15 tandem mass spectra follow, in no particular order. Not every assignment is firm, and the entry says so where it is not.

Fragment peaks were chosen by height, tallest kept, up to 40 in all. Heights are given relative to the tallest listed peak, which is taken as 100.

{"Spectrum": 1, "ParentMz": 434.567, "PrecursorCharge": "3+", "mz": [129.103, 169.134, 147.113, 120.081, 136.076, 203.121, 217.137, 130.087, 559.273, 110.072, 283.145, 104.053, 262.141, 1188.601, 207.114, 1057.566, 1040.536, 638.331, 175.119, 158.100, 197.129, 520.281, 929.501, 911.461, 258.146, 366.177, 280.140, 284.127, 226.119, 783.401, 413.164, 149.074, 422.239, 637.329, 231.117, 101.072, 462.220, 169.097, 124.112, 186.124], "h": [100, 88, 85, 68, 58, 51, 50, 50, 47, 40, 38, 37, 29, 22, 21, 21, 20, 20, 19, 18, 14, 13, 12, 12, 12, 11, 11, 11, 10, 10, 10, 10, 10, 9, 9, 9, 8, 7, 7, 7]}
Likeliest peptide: LMQTERAPLDK
Est. probability: 0.99
Elemental formula: C55H96N16O18S; Taxon: Bacillus subtilis; Precursor neutral mass: 1300.679 Da
Matched peaks:
101.07  Q immonium
104.05  M immonium
129.10  y1-H2O
130.09  y1-NH3
147.11  y1
217.14  a2
262.14  y2
520.28  y9-H2O 2+
929.50  y8
1040.54  b9
1057.57  y9
1188.60  y10

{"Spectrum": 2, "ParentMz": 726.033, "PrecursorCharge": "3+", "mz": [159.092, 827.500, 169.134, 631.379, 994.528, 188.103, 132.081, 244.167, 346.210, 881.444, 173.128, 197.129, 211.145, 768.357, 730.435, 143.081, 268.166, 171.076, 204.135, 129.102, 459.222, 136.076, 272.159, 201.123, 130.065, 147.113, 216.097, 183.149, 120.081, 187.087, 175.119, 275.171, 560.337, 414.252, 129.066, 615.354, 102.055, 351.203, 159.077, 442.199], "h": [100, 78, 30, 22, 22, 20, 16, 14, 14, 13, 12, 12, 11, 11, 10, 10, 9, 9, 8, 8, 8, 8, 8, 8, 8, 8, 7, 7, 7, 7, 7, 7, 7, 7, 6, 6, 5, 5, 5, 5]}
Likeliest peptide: NTPFNGISC[+71.0371]TGWPVATIAAGK
Est. probability: 0.90
Taxon: Bacillus subtilis; Precursor neutral mass: 2175.077 Da
Matched peaks:
120.08  F immonium
129.07  int AG
129.10  y1-H2O
143.08  int AA
147.11  y1
159.08  int TG
159.09  W immonium
169.13  int PV-CO
173.13  int IS-CO
188.10  a2
197.13  int PV
201.12  int IS
204.14  y2
216.10  b2
268.17  int PVA
272.16  y6-NH3 2+
275.17  y3
346.21  y4
414.25  y9 2+
560.34  y6
631.38  y7
730.44  y8
827.50  y9

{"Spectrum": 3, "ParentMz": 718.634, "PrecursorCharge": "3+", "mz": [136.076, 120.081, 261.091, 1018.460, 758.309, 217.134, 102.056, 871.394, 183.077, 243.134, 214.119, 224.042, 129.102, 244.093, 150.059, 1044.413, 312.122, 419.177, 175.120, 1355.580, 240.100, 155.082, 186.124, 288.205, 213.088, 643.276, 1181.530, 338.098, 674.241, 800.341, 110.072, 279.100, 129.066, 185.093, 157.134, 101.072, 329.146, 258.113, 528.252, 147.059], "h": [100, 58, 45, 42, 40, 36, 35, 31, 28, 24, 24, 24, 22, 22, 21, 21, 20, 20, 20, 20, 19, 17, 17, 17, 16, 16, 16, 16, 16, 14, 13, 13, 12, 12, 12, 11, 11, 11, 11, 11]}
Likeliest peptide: [-17.0265]-QAEQDPFC[+71.0371]YFIDDEHSR
Est. probability: 0.90
Taxon: Bacillus subtilis; Precursor neutral mass: 2152.880 Da
Matched peaks:
101.07  Q immonium
102.06  E immonium
110.07  H immonium
120.08  F immonium
136.08  Y immonium
155.08  a2
175.12  y1
183.08  b2
185.09  int DP-CO
213.09  int DP
244.09  int QD
312.12  b3
329.15  int AEQ
419.18  int PFC[+71.0371]
528.25  y4
643.28  y5
758.31  y6
800.34  y12 2+
871.39  y7
1018.46  y8
1181.53  y9
1355.58  y10

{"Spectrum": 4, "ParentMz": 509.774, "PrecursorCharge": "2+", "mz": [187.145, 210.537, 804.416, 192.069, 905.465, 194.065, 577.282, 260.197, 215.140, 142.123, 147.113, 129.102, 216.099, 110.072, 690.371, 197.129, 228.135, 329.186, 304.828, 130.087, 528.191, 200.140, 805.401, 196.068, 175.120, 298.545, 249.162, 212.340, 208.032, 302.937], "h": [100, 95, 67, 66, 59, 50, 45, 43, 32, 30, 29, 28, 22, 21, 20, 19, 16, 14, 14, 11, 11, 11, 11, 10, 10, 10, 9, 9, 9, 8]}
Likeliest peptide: ITNLSDDIK
Est. probability: 0.99
Elemental formula: C43H75N11O17; Taxon: Bacillus subtilis; Precursor neutral mass: 1017.533 Da
Matched peaks:
129.10  y1-H2O
130.09  y1-NH3
147.11  y1
187.15  a2
197.13  b2-H2O
200.14  int NL-CO
215.14  b2
216.10  int TN
228.14  int NL
260.20  y2
329.19  b3
577.28  y5
690.37  y6
804.42  y7
905.47  y8

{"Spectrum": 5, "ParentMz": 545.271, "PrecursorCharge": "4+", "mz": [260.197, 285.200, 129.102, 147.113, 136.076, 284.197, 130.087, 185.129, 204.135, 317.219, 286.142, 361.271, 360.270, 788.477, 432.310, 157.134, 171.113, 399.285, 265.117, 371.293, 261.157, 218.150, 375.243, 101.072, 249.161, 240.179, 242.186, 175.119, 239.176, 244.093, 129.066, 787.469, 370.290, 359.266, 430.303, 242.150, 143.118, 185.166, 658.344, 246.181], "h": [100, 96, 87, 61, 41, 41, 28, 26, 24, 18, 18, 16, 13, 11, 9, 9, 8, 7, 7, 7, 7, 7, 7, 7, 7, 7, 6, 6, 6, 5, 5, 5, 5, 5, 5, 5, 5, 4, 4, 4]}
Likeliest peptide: GAIYEGRPNGM(ox)NDVKNEVAK
Est. probability: 0.90
Elemental formula: C91H148N28O32S; Taxon: Bacillus subtilis; Precursor neutral mass: 2177.055 Da
Matched peaks:
101.07  a2
129.07  b2
129.10  y1-H2O
130.09  y1-NH3
136.08  Y immonium
147.11  y1
218.15  y2
242.15  b3
317.22  y3
787.47  y7

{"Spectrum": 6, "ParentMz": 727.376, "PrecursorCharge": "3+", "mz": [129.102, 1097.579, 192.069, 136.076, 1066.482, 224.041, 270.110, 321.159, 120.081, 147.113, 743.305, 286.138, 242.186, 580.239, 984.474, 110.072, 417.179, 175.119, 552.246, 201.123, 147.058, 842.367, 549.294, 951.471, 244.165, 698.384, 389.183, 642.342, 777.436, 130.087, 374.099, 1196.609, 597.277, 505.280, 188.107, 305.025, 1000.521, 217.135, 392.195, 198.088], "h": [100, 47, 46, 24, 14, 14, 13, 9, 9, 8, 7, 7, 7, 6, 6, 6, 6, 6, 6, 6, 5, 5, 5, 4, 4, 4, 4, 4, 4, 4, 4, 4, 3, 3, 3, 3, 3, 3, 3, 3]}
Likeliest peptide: IKPGDFYYVPSGTLHALC[+71.0371]K
Est. probability: 0.90
Taxon: Bacillus subtilis; Precursor neutral mass: 2179.106 Da
Matched peaks:
110.07  H immonium
120.08  F immonium
129.10  y1-H2O
130.09  y1-NH3
136.08  Y immonium
147.11  y1
242.19  b2
270.11  int PGD
321.16  y2
417.18  int PGDF
505.28  y4
549.29  y10 2+
580.24  int PGDFY
642.34  y5
743.31  int PGDFYY
984.47  b8
1000.52  y9
1097.58  y10

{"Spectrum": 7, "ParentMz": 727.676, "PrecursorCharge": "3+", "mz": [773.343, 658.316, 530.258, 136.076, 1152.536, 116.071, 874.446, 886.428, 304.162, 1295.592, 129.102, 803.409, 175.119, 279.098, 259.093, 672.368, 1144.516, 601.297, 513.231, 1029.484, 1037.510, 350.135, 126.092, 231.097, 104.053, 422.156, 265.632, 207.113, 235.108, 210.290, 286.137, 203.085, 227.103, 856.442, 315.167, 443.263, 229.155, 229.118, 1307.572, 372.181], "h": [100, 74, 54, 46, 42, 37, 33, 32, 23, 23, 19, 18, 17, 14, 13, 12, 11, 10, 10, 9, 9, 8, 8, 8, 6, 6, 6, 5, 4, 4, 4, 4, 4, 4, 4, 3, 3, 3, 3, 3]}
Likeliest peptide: NPSILM(ox)LDEATSSLDSQSEK
Est. probability: 0.50
Could also be: MSNREWNRNADDFILGSR 0.10
The fragments do not clearly separate these candidates.
Precursor neutral mass: 2180.006 Da
Matched peaks (first sequence):
104.05  M immonium
129.10  y1-H2O
1029.48  b9
1152.54  y11

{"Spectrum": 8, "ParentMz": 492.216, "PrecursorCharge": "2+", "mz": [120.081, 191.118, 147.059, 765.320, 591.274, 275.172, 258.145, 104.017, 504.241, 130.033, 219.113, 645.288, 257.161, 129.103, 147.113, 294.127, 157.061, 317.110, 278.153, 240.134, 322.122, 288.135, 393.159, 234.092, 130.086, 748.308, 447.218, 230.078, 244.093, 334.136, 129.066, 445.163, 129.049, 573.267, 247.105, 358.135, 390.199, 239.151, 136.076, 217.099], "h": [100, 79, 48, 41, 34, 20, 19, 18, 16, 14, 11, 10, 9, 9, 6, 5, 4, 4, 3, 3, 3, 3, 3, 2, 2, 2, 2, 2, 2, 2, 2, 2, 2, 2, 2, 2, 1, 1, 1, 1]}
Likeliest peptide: AFC[+71.0371]SGGDQK
Est. probability: 0.90
Taxon: Bacillus subtilis; Precursor neutral mass: 982.417 Da
Matched peaks:
120.08  F immonium
129.10  y1-H2O
130.09  y1-NH3
147.11  y1
191.12  a2
219.11  b2
230.08  int GGD
244.09  int DQ
257.16  y2-H2O
258.15  y2-NH3
275.17  y2
294.13  int FC[+71.0371]-CO
317.11  int SGGD
322.12  int FC[+71.0371]
358.14  int GGDQ
390.20  y3
393.16  b3
447.22  y4
504.24  y5
573.27  y6-H2O
591.27  y6
765.32  y7

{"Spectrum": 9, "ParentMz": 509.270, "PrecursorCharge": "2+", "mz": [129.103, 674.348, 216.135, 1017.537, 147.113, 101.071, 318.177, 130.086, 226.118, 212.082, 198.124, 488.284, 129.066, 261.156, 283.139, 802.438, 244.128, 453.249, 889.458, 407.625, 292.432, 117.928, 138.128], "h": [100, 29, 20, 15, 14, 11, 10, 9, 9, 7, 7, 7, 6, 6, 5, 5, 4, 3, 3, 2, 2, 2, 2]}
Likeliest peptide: GASKGEGLGNK
Est. probability: 0.99
Elemental formula: C41H72N14O16; Taxon: Bacillus subtilis; Precursor neutral mass: 1016.525 Da
Matched peaks:
101.07  a2
129.07  b2
129.10  y1-H2O
130.09  y1-NH3
147.11  y1
244.13  y2-NH3
261.16  y2
318.18  y3
488.28  y5
674.35  y7
802.44  y8
1017.54  precursor

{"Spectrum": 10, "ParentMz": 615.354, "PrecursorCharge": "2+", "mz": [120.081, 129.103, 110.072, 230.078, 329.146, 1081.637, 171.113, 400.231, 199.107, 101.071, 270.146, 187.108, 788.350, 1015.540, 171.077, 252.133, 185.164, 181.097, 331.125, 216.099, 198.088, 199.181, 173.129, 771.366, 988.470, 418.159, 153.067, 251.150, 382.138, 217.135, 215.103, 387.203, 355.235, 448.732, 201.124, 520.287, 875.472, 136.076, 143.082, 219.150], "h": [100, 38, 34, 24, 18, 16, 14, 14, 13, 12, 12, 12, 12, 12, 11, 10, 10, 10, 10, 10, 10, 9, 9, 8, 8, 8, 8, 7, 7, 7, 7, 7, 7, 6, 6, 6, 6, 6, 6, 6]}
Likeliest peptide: LLQQFSIPQR
Est. probability: 0.60
Precursor neutral mass: 1228.693 Da
Matched peaks:
101.07  Q immonium
120.08  F immonium
199.18  a2
355.24  b3
400.23  y3
875.47  y7

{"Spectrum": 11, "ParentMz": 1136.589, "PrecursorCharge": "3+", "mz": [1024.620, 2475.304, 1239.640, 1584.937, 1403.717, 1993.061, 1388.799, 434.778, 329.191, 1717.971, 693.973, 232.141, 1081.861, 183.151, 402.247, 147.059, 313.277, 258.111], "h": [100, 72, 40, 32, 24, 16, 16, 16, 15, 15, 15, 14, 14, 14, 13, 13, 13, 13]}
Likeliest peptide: GASC[+71.0371]TITNIGSAGGQWFTPVINHPEVAILGIGR
Est. probability: 0.60
Precursor neutral mass: 3406.745 Da
Matched peaks:
232.14  y2
402.25  y4
1024.62  y10
1388.80  y13
1584.94  y15

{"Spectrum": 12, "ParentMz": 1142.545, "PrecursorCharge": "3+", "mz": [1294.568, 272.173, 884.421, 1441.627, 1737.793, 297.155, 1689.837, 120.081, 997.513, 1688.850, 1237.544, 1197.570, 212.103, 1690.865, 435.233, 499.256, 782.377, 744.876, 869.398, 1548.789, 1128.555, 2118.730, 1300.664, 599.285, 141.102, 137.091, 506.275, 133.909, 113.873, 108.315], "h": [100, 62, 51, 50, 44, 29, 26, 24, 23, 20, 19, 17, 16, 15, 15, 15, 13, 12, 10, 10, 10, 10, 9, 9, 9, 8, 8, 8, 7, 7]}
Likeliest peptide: ARQENDAVIMSIFVNPAQFGPNEDFEAYPR
Est. probability: 0.90
Elemental formula: C152H225N41O48S; Taxon: Bacillus subtilis; Precursor neutral mass: 3424.613 Da
Matched peaks:
120.08  F immonium
212.10  int NP
272.17  y2
297.16  int PAQ
435.23  y3
499.26  b9 2+
506.28  y4
599.29  b5
782.38  y6
869.40  y15 2+
884.42  b8
997.51  b9
1128.56  b10
1197.57  b11-H2O
1237.54  y10
1294.57  y11
1441.63  y12
1688.85  b15
1737.79  y15

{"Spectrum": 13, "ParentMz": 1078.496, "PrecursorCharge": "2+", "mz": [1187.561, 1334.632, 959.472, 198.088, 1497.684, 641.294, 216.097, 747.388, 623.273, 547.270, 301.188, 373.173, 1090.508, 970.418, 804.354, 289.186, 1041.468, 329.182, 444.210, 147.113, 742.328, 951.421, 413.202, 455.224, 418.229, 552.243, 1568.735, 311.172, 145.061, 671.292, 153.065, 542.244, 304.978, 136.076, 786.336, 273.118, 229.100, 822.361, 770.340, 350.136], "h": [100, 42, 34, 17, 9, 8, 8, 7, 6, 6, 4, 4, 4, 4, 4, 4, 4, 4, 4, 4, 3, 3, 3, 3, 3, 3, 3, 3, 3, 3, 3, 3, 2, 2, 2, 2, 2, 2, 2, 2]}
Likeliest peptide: GSALGSDAYFPMPDTVEEAAK
Est. probability: 0.99
Elemental formula: C94H142N22O34S; Taxon: Bacillus subtilis; Precursor neutral mass: 2154.977 Da
Matched peaks:
136.08  Y immonium
145.06  b2
147.11  y1
198.09  b3-H2O
216.10  b3
229.10  int PM
289.19  y3
301.19  a4
311.17  b4-H2O
329.18  b4
350.14  int DAY
373.17  int LGSD
413.20  int PDTV
418.23  y4
455.22  b6-H2O
542.24  int PDTVE
547.27  y5
641.29  b8-H2O
671.29  int PDTVEE
747.39  y7
804.35  b9-H2O
822.36  b9
951.42  b10-H2O
959.47  y9
1041.47  y20-NH3 2+
1090.51  y10
1187.56  y11
1334.63  y12
1497.68  y13
1568.74  y14

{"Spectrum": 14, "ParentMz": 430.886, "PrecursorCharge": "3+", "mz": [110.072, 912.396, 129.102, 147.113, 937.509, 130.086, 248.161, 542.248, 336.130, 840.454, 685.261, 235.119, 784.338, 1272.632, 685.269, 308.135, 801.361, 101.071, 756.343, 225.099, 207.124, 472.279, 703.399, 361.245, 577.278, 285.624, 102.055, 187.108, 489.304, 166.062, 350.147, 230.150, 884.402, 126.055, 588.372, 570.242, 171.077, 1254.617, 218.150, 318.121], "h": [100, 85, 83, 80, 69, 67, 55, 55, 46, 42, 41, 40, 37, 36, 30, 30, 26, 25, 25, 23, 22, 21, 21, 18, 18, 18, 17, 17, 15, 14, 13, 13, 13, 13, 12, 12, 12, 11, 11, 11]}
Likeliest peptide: ESHPHDVQITK
Est. probability: 0.99
Elemental formula: C55H87N17O19; Taxon: Bacillus subtilis; Precursor neutral mass: 1289.636 Da
Matched peaks:
101.07  Q immonium
102.06  a1
110.07  H immonium
129.10  y1-H2O
130.09  y1-NH3
147.11  y1
207.12  int HP-CO
225.10  int SH
230.15  y2-H2O
235.12  int HP
248.16  y2
285.62  b5-H2O 2+
336.13  b3-H2O
350.15  int PHD
361.25  y3
472.28  y4-NH3
489.30  y4
570.24  b5-H2O
588.37  y5
685.27  b6-H2O
703.40  y6
784.34  b7-H2O
840.45  y7
912.40  b8-H2O
937.51  y8

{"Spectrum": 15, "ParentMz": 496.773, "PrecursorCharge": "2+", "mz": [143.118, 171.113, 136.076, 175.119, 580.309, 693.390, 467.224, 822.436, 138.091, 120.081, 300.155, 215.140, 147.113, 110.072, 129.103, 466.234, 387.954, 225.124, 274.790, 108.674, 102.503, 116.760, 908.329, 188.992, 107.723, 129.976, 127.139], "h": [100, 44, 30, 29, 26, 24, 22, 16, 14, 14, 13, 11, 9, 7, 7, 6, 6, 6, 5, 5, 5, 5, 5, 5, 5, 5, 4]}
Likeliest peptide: GLELIYER
Est. probability: 0.99
Elemental formula: C45H73N11O14; Taxon: Bacillus subtilis; Precursor neutral mass: 991.531 Da
Matched peaks:
136.08  Y immonium
143.12  a2
171.11  b2
175.12  y1
300.16  b3
467.22  y3
580.31  y4
693.39  y5
822.44  y6

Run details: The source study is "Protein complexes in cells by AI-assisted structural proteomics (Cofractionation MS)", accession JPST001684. Sample: Bacillus subtilis subsp. subtilis str. 168. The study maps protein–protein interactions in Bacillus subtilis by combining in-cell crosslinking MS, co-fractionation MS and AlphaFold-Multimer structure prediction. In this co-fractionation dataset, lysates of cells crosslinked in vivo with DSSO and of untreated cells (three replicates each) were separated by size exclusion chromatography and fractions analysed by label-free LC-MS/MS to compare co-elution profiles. The proteins underwent trypsin digestion. Source instrument: Q Exactive.